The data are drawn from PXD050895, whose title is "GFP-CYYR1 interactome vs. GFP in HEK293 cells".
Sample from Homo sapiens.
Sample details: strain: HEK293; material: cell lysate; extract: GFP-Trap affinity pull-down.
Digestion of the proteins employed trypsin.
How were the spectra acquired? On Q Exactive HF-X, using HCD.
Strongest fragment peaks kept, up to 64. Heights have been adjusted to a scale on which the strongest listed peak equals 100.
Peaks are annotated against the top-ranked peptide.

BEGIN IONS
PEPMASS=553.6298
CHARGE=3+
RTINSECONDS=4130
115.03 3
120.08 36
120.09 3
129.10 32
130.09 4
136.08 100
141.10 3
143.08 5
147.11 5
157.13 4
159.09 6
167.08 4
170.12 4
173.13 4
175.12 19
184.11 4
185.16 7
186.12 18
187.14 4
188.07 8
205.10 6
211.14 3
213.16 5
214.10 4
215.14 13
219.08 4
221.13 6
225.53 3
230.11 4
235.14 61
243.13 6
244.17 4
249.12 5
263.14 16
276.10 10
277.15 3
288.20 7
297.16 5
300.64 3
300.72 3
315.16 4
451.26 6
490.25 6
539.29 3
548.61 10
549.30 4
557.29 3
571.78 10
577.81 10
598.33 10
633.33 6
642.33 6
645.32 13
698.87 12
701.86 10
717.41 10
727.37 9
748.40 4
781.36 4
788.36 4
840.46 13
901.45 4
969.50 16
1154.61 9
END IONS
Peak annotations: y1 +R at 175.12; y2 +L at 288.20; y3 +Y at 451.26; y4 +F at 598.33; y5 +E at 727.37; y6 +L at 840.46; y7 +E at 969.50; y8(2+) +K at 549.30; y9 +G at 1154.61; y9(2+) at 577.81; y10(2+) +E at 642.33; y11(2+) +L at 698.87; y12(2+) +V at 748.40; b2 +YV at 263.14; y10-H2O(2+) at 633.33; a2 at 235.14; internal VL-CO at 185.16; internal GK at 186.12; internal VL at 213.16; internal LE-CO at 215.14; internal LE at 243.13; internal YL at 277.15; internal EGK-H2O at 297.16; internal EGK at 315.16; Imm-F at 120.08; Imm-Y at 136.08
Matches:
1. YVLEGKELEFYLR | 99%
Calculated mass: 1657.8716 Da | Backbone bonds with an ion: 12 of 12 | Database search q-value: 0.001 | Protein match: Small ribosomal subunit protein eS8 (RPS8, P62241) | Location: 188-200 | Protein's organism: Homo sapiens | Precursor neutral mass: 1657.868 Da | Peptide ends: one end was not made by the enzyme | Residues the ladder does not order: none